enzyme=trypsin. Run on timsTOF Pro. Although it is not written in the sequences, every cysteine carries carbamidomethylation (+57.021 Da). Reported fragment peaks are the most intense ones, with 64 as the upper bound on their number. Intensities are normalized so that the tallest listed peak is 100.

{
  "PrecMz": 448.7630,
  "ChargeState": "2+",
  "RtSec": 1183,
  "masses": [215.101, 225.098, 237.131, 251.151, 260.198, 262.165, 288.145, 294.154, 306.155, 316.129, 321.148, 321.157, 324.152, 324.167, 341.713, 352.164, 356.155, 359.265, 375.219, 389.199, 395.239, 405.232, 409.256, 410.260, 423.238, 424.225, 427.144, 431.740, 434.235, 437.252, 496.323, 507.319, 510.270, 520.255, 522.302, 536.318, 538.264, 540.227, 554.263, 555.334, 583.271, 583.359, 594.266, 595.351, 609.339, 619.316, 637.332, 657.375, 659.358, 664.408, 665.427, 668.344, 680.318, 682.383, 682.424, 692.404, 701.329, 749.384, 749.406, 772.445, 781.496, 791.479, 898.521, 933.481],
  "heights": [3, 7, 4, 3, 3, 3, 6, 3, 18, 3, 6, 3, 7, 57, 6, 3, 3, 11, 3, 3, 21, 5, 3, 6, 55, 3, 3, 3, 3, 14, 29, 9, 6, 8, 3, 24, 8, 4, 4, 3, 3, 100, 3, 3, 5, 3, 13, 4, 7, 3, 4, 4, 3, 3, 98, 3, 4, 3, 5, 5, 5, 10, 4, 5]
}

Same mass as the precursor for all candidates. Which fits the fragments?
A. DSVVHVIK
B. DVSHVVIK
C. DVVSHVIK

C - DVVSHVIK. b and y ions matched to peaks: 6 for A, 8 for B and 10 for C.

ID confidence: 0.99
Peak identities: 583.359 [y5+]; 682.424 [y6+]; 324.167 [internal VSH]; 423.238 [internal VVSH]; 496.323 [y4+]; 306.155 [internal VSH-H2O]; 437.252 [internal SHVI]; 637.332 [b6+]; 359.265 [y3+]; 538.264 [b5+]; 520.255 [b5-H2O+]; 225.098 [internal SH]; 510.270 [a5+]; 341.713 [y6++]; 781.496 [y7+]; 609.339 [a6+]; 619.316 [b6-H2O+]; 215.101 [b2+]; 664.408 [y6-H2O+]; 260.198 [y2+]